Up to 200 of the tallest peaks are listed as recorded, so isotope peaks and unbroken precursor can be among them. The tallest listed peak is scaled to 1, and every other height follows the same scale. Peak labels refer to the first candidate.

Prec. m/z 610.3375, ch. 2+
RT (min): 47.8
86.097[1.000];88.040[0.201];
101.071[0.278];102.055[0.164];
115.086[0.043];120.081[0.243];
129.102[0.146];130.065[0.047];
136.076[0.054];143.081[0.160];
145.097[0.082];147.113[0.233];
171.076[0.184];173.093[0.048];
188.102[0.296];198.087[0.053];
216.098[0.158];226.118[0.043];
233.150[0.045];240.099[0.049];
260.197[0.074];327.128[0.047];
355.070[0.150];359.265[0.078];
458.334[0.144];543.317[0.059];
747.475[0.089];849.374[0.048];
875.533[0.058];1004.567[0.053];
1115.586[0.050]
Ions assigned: 147.11 (y1), 260.20 (y2), 359.27 (y3), 458.33 (y4), 747.48 (y7), 875.53 (y8), 1004.57 (y9), 216.10 (b2), 129.10 (y1-H2O), 198.09 (b2-H2O), 327.13 (b3-H2O), 188.10 (a2), 115.09 (internal AA-CO), 143.08 (internal AA), 86.10 (imm(L/I)), 101.07 (imm(Q)), 102.06 (imm(E)), 120.08 (imm(F))
Best candidate: NTEQAAFVVLK
Probability correct: 0.99
PTMs: none; Chemical formula: C55H90N14O17; Theoretical neutral mass: 1218.6608 Da; Precursor error: -0.3 ppm; Share of listed intensity explained: 76%; Cleavages seen: 7 of 10; Protein match: N-acetylmuramoyl-L-alanine amidase AmiA (amiA, P36548); Location: 222-232; Neutral mass: 1218.660 Da

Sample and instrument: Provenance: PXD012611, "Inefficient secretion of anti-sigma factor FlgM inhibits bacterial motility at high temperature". Sample source (organism): Escherichia coli. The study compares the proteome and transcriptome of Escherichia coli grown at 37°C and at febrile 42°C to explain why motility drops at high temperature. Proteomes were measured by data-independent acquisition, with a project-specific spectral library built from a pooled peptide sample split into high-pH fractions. Recorded for this sample: run type: fraction series; material: cells; pool: peptides of all growth temperatures (37°C and 42°C); extract: high pH reversed-phase peptide fraction. The proteins underwent trypsin digestion. Acquired on Q Exactive.